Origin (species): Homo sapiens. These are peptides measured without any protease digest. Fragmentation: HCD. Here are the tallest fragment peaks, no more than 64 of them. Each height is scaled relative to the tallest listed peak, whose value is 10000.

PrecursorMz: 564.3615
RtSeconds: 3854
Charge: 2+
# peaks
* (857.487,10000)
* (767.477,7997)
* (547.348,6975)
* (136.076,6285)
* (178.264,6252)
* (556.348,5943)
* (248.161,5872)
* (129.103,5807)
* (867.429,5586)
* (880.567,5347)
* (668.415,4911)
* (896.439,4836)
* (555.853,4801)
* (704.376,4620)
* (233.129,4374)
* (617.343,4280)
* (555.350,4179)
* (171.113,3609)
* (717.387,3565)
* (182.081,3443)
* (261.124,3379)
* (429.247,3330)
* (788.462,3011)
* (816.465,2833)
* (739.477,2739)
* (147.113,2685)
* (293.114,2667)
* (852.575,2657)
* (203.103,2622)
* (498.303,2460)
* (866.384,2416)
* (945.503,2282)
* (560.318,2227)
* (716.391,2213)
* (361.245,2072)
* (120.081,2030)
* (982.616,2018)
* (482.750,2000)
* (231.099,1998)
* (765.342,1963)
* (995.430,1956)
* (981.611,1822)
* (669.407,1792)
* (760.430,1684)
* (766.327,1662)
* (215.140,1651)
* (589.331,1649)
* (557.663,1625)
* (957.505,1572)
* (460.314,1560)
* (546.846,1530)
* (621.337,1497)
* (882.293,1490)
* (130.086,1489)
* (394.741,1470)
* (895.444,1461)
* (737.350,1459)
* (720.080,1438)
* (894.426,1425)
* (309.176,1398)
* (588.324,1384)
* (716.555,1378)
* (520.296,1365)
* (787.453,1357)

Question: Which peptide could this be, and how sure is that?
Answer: RLIDGIVLTK (confident, 99%)

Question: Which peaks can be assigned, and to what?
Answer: 767.477 -> b7 | 248.161 -> y2 | 129.103 -> y1-H2O | 880.567 -> b8 | 668.415 -> b6 | 555.853 -> precursor-NH3²⁺ | 555.350 -> precursor-H2O²⁺ | 147.113 -> y1 | 498.303 -> b4 | 361.245 -> y3 | 982.616 -> b9+i | 981.611 -> b9 | 460.314 -> y4 | 130.086 -> y1-NH3

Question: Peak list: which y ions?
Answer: y1, y2, y3 and y4.

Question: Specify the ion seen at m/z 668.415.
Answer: mz=668.415; ion=b6; description=the first 6 residues (RLIDGI), charge 1+

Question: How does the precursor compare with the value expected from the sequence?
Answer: Error in ppm: +0.9 (calculated m/z 564.3610).

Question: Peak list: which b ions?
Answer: b4, b6, b7, b8 and b9.